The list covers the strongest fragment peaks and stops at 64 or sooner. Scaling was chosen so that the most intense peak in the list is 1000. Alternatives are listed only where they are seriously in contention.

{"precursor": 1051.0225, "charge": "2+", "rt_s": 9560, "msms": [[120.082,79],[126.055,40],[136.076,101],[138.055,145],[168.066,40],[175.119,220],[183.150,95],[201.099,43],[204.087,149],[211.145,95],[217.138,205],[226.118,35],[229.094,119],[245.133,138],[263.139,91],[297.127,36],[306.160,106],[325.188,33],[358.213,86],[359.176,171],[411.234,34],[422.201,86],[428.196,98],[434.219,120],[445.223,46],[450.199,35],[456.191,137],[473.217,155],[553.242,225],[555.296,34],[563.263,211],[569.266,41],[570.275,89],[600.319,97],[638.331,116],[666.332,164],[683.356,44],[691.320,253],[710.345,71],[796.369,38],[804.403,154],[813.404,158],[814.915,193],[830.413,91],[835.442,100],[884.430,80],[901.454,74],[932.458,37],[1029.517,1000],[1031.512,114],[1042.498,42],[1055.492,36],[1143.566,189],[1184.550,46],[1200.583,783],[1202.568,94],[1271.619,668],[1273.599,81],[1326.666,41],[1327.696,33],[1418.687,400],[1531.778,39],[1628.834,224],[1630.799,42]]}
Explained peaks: y1 +R 175.12, y2 +M 306.16, y3 +Q 434.22, y4 +E 563.26, y5 +Q 691.32, y6 +L 804.40, y7 +Q 932.46, y8 +P 1029.52, y9 +N 1143.57, y10 +G 1200.58, y11 +A 1271.62, y12 +F 1418.69, y13 +L 1531.78, y14 +P 1628.83, y14^2 814.92, b2 +ML 245.13, b3 +N 359.18, b4 +N 473.22, b5 +P 570.28, b6 +L 683.36, b8 +FA 901.45, b4-NH3 456.19, b5-NH3 553.24, b6-NH3 666.33, b7-NH3 813.40, b8-NH3 884.43, b10-NH3 1055.49, a2 217.14, a4 445.22, precursor-NH3^2 1042.50, internal PL-CO 183.15, internal NN-CO 201.10, internal PL 211.15, internal PQ 226.12, internal NN 229.09, internal NPL 325.19, internal PLF 358.21, internal PLFAGN 600.32, imm. F 120.08
Best candidate: MLNNPLFAGNPQLQEQMR
Probability: 99%
Also possible: none
Formula: C90H145N27O27S2
Theoretical neutral mass: 2100.0245 Da
Explained intensity: 80%
Species: Homo sapiens
Stretches of unproven order: M1-L2

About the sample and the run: The sample was prepared from Homo sapiens. Conditions of this sample: material: colorectal tissue, microdissected cells (FFPE); clinical group: cancer. The spectra were recorded with HCD fragmentation.